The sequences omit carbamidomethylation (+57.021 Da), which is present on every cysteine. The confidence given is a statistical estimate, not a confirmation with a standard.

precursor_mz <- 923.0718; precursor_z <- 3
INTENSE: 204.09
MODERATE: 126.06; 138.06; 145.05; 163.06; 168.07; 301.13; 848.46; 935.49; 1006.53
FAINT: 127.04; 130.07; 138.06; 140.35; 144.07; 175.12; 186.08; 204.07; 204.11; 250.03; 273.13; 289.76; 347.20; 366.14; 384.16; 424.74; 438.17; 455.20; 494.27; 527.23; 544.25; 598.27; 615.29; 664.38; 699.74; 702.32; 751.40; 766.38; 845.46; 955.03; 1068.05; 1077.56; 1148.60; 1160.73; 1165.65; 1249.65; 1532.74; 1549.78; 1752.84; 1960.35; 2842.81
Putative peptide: N(HexNAc2Hex5)WTAAASPSAVFATR selected as M+1 - 0.90
Modifications: an N-glycan of composition HexNAc2Hex5 on N1 | Intensity explained: 73% | Cleavages seen: 11 of 14 | Species: Homo sapiens | Stretches of unproven order: N1-W2, A10-V11, A13-T14
Ions assigned:
m/z 138.06: oxonium HexNAc fragment
m/z 144.07: oxonium HexNAc fragment
m/z 168.07: oxonium HexNAc-2H2O
m/z 175.12: y1+
m/z 186.08: oxonium HexNAc-H2O
m/z 204.09: oxonium HexNAc
m/z 273.13: a2+
m/z 301.13: b2+
m/z 347.20: y3+
m/z 366.14: oxonium HexHexNAc
m/z 384.16: b3-H2O+
m/z 424.74: y8++
m/z 455.20: b4-H2O+
m/z 494.27: y4+
m/z 527.23: b5-NH3+
m/z 544.25: b5+
m/z 598.27: b6-NH3+
m/z 615.29: b6+
m/z 664.38: y6+
m/z 702.32: b7+
m/z 751.40: y7+
m/z 848.46: y8+
m/z 935.49: y9+
m/z 1006.53: y10+
m/z 1077.56: y11+
m/z 1148.60: y12+
m/z 1249.65: y13+
m/z 1549.78: Y0+
m/z 1752.84: Y1+

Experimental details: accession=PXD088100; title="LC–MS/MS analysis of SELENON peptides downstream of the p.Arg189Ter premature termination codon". Species sampled: Homo sapiens. Conditions of this sample: strain: HEK293; material: cultured cells; genotype: expressing wild-type SELENON (FLAG-tagged); treatment: sodium selenite; dose: 1 µM; extract: whole-cell lysate, gel-separated. Proteolytic enzyme: trypsin. MS/MS on Q Exactive, fragmentation by HCD.